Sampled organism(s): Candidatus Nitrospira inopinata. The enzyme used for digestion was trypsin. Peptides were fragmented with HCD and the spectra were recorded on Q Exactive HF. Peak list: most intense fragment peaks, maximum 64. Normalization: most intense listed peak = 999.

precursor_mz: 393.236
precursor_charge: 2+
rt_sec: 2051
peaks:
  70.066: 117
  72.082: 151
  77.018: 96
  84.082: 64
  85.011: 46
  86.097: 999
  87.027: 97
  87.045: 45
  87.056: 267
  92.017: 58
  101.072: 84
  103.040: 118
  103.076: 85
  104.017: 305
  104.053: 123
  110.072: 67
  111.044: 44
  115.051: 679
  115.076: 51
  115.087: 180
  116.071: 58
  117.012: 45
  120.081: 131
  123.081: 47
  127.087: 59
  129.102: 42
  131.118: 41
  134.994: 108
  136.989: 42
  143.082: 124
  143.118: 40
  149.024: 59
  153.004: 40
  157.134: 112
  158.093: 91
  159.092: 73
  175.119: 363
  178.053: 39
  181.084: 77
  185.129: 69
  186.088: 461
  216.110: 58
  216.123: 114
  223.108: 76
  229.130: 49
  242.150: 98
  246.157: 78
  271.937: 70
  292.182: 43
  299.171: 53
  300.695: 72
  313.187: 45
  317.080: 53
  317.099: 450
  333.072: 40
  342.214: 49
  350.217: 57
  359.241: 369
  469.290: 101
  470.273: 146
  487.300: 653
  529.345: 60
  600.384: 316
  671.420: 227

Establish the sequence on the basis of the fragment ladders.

Given a precursor m/z of 393.236 and a charge of 2+, the neutral mass equals 784.457 Da.

y ladder (C-terminus first), start = water + proton (19.018):
y1 175.119: +156.101 = R
y2 246.157: +71.038 = A
y3 359.241: +113.084 = L/I
y4 487.300: +128.059 = Q
y5 600.384: +113.084 = L/I
y6 671.420: +71.036 = A
What remains between the final y ion and the whole peptide (MH+)? 114.04 = possibly N, or G + G

b ions, from the N-terminus, starting at a proton (1.007):
b 115.051: +114.044 = possibly N, or G + G
b 186.088: +71.037 = A
b 299.171: +113.083 = L/I

What the steps support is [114.044 Da]ALQLAR; they leave the rest open. Read L as L or I.

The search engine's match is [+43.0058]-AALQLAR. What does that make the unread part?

114.044: [+43.0058]-A, 114.043 by calculation
The peptide's calculated mass is 784.456 Da.

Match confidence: strong
Matched peaks: 175.119 y(1), 246.157 y(2), 359.241 y(3), 487.300 y(4), 600.384 y(5), 300.695 y(5)^2, 671.420 y(6), 115.051 b(1), 186.088 b(2), 299.171 b(3), 229.130 y(2)-NH3, 342.214 y(3)-NH3, 469.290 y(4)-H2O, 470.273 y(4)-NH3, 292.182 y(5)-NH3^2, 87.056 a(1), 158.093 a(2), 157.134 AL-CO internal, 185.129 AL internal, 242.150 LQ internal, 313.187 ALQ internal, 86.097 Imm-L/I, 101.072 Imm-Q